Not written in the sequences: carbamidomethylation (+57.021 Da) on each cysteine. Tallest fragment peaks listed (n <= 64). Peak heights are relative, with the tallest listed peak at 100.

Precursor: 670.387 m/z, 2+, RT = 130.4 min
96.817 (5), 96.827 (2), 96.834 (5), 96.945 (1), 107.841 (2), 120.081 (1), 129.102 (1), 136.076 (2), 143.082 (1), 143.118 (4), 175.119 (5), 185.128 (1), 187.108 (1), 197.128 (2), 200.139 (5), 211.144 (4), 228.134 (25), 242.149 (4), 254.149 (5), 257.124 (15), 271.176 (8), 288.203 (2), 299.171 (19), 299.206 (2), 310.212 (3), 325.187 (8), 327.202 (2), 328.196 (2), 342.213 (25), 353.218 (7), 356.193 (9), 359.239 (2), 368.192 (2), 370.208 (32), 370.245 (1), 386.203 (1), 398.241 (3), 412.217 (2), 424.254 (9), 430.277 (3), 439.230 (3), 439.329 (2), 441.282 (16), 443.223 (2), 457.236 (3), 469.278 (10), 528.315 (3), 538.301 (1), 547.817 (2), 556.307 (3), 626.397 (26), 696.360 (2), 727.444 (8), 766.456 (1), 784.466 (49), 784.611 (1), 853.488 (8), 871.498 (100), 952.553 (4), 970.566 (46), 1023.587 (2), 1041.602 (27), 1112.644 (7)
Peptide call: GGIAAVSGTPVAALR (99%)
PTMs: none; Monoisotopic mass: 1338.7619 Da; Cleavages seen: 11 of 14; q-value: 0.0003; Neutral mass: 1338.759 Da
Matched peaks:
internal AA	143.082
y1	175.119
internal IA	185.128
internal VS	187.108
internal PV	197.128
a3	200.139
b3	228.134
internal GIA	242.149
y2-NH3	271.176
y2	288.203
b4	299.171
y3-NH3	342.213
y3	359.239
b5	370.208
y4	430.277
a6	441.282
b6	469.278
a7	528.315
b7-H2O	538.301
y12-H2O++	547.817
b7	556.307
y6	626.397
b9-H2O	696.360
y7	727.444
y8-H2O	766.456
y8	784.466
y9-H2O	853.488
y9	871.498
y10-H2O	952.553
y10	970.566
y11-H2O	1023.587
y11	1041.602
y12	1112.644

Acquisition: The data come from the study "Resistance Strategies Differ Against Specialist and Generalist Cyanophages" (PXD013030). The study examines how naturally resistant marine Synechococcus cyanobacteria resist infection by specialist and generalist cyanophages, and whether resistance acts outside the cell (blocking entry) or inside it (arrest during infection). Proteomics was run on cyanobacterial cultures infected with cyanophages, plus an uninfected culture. The sample: organism: Synechococcus; treatment: cyanophage infection. Digestion was done with trypsin. How were the spectra acquired? On Q Exactive, using HCD.